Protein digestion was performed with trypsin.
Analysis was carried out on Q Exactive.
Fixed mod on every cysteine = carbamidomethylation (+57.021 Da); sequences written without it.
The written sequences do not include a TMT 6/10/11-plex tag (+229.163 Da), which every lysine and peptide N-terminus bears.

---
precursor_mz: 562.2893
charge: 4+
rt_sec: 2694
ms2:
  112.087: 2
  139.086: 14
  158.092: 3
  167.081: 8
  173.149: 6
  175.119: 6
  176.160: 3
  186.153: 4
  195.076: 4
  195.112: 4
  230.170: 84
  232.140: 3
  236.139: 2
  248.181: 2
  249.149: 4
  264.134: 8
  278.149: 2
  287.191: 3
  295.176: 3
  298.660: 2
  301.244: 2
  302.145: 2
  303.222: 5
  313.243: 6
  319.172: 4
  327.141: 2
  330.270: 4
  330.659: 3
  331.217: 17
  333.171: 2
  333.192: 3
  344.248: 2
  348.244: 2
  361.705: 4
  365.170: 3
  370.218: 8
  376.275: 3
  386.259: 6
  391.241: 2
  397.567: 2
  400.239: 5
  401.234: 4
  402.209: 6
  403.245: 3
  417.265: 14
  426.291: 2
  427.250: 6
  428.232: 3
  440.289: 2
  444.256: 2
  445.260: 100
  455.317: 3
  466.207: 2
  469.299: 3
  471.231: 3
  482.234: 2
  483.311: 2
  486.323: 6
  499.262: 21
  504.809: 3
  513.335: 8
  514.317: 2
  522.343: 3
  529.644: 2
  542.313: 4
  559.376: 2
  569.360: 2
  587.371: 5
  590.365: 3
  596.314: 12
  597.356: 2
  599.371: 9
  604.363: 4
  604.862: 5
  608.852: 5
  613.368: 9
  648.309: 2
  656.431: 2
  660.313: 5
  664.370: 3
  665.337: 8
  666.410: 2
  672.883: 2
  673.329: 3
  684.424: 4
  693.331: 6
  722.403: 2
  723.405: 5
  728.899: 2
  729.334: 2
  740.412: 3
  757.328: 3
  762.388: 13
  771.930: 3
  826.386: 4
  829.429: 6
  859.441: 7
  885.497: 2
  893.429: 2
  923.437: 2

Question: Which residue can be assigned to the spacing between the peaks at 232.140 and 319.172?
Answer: Gap: 87.032 | Match: serine (S) | Residue mass: 87.032

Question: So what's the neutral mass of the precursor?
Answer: 2245.128 Da, where the mass equals 4 times (m/z − 1.00728).

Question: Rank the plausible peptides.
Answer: TNPPTQKPPS[+79.9663]PPM[+15.9949]SGR
P(correct): 98%
Competing matches: none in contention

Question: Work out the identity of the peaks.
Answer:
445.260: b2
230.170: cleaved tag
499.262: y5-CH4SO
331.217: b1
417.265: a2
596.314: y6-CH4SO
613.368: b7++
175.119: y1
427.250: b2-H2O
402.209: y4-CH4SO
587.371: int(TQK)
303.222: a1
604.862: b7-H2O++ 13C
660.313: y6
319.172: y3
604.363: b7-H2O++
542.313: b3
684.424: int(PTQK)
826.386: y8-H3PO4
428.232: b2-NH3
158.092: y1-NH3
330.659: y6++
365.170: y7-H3PO4++
740.412: b5
232.140: y2
923.437: y9-H3PO4
112.087: R-NH3 immonium
466.207: y4
569.360: int(TQK-H2O)
514.317: a3
722.403: b5-H2O
302.145: y3-NH3
729.334: y7-H3PO4
298.660: y6-CH4SO++

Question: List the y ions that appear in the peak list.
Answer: y1, y2, y3, y4 and y6.

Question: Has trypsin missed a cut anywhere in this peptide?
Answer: Missed cleavages: none.